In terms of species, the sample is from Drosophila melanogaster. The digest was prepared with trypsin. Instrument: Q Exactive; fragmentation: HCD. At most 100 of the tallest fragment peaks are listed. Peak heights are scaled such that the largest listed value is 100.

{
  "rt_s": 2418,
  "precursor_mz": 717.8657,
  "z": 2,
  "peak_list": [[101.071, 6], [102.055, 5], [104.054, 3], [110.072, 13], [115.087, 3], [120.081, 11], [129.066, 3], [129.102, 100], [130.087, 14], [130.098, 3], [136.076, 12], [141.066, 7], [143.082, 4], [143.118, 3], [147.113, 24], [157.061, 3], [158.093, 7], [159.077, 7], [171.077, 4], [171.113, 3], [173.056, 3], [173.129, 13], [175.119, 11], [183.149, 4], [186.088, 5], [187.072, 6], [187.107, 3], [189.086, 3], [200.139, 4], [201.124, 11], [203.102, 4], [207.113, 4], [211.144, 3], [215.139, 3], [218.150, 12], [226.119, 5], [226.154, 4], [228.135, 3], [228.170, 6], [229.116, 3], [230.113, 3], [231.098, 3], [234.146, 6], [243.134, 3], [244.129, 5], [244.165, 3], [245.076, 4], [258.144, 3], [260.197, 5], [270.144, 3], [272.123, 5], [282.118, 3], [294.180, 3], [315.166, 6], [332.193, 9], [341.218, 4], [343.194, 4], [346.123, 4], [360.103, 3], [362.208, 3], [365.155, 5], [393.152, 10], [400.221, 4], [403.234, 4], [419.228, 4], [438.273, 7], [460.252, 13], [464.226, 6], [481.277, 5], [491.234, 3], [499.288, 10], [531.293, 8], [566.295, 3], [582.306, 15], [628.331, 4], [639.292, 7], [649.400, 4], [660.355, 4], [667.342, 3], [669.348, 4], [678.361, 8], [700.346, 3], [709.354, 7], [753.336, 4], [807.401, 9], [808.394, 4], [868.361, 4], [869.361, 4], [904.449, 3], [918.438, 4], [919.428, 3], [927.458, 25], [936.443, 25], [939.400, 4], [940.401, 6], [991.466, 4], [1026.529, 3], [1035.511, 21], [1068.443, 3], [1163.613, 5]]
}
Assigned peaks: y1 = 147.113, y2 = 218.150, y3 = 332.193, y4 = 403.234, y5 = 460.252, y6 = 531.293, y7 = 678.361, y8 = 807.401, y9 = 936.443, y10 = 1035.511, y11 = 1163.613, y11^2 = 582.306, y13^2 = 660.355, b2 = 173.056, b3 = 272.123, b4 = 400.221, b5 = 499.288, b6 = 628.331, b8 = 904.449, y1-H2O = 129.102, y1-NH3 = 130.087, y2-H2O = 200.139, y2-NH3 = 201.124, y3-NH3 = 315.166, y9-H2O = 918.438, y9-NH3 = 919.428, b5-H2O = 481.277, a3 = 244.129, precursor-NH3^2 = 709.354, imm(E) = 102.055, imm(F) = 120.081
Call: N[+0.9840]GVKVEEFAGANAK
How sure: almost certain, 99%
Not ruled out: none close
Modifications: deamidation on N1 | Monoisotopic mass: 1433.7151 Da | Error: +1.2 ppm | Intensity explained: 52% | Cleavages seen: 13 of 13 | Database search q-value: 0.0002 | Species: Drosophila melanogaster | Residues the ladder does not order: none